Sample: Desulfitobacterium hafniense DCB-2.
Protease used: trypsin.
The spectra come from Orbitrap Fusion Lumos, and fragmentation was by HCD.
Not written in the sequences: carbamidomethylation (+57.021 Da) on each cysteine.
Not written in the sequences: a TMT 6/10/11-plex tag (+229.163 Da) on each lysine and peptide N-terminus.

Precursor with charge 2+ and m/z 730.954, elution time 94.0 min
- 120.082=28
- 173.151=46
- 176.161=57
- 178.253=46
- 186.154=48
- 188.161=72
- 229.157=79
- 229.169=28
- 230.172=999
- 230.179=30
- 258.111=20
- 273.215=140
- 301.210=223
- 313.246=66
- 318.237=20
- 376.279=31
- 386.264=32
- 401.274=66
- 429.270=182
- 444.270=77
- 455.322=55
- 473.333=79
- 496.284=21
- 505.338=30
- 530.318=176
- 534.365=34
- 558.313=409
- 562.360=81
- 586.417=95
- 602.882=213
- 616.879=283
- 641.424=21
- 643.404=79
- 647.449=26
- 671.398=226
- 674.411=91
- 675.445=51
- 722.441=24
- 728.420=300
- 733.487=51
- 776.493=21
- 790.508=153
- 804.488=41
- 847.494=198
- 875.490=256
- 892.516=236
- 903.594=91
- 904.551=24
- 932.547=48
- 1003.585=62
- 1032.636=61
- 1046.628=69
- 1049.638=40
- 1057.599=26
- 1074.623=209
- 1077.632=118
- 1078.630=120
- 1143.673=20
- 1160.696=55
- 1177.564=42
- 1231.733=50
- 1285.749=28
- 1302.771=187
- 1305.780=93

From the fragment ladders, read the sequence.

The precursor's neutral mass is 1459.893 Da, given m/z 730.954 and charge 2+.

y series from the C-terminal end, starting value H2O + H+ (19.018):
y2 229.157: +210.139 = a gap consistent with L/I + P
y3 586.417: +357.260 = K(+229.16)
y4 733.487: +147.070 = F
y5 790.508: +57.021 = G
y6 903.594: +113.086 = L/I
y7 1032.636: +129.042 = E
y8 1160.696: +128.060 = Q
From the last y ion to the intact peptide (MH+): 300.20 = A with the terminal +229.16

Reading from the N-terminal end, the b series starts at a proton (1.007):
b1 301.210: +300.203 = A with the terminal +229.16
b2 429.270: +128.060 = Q
b3 558.313: +129.043 = E
b4 671.398: +113.085 = L/I
b5 728.420: +57.022 = G
b6 875.490: +147.070 = F
Gap from the last b ion to MH+ - H2O: 567.40 = a gap (residues unknown)

These singly charged ions give only part of the sequence: AQELGFK{210.139}. Read L as L or I.

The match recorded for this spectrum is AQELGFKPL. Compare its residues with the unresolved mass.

- PL: calculated 210.137, observed 210.139
Whole peptide: calculated 1459.880 Da, measured 1459.893.

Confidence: 99%
Identified fragments:
120.082 → immonium F
229.157 → y2
230.172 → whole tag
258.111 → internal QE
273.215 → a1
301.210 → b1
401.274 → a2
429.270 → b2
455.322 → internal KP
505.338 → internal FK
530.318 → a3
558.313 → b3
562.360 → internal GFK
586.417 → y3
616.879 → b7^2
643.404 → a4
671.398 → b4
675.445 → internal LGFK
722.441 → p-NH3^2
728.420 → b5
733.487 → y4
790.508 → y5
847.494 → a6
875.490 → b6
903.594 → y6
1032.636 → y7
1143.673 → y8-NH3
1160.696 → y8